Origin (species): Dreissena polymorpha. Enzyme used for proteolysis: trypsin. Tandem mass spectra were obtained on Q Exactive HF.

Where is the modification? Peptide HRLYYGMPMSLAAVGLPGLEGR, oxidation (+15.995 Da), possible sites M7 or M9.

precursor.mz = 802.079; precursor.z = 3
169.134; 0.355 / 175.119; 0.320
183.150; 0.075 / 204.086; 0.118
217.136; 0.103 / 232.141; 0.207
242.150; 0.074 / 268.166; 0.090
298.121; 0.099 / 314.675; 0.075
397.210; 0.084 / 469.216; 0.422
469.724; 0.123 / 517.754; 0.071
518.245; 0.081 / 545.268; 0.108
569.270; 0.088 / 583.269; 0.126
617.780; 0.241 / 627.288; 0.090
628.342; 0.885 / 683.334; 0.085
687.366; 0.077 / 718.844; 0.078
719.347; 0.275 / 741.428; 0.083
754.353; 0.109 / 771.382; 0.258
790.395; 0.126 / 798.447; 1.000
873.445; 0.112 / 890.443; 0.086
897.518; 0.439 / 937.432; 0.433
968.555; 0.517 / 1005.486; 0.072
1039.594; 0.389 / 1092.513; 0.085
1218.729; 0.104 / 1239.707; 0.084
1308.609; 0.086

What is seen for b7^2+ at 469.216, b8^2+ at 517.754 and b7 at 937.432 fits M7 and does not fit M9. Site: M7. Peptide: HRLYYGM(ox)PMSLAAVGLPGLEGR.

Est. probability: 99%
Labelled peaks: 798.447: y8, 628.342: y6, 968.555: y10, 897.518: y9, 937.432: b7, 469.216: b7^2+, 1039.594: y11, 175.119: y1, 617.780: b10-18^2+, 232.141: y2, 583.269: b9^2+, 790.395: b6, 754.353: b13^2+, 268.166: internal-GLP, 683.334: b11^2+, 1239.707: y13, 397.210: internal-PGLE, 741.428: y7, 718.844: b12^2+, 314.675: y6^2+, 242.150: internal-AAV, 517.754: b8^2+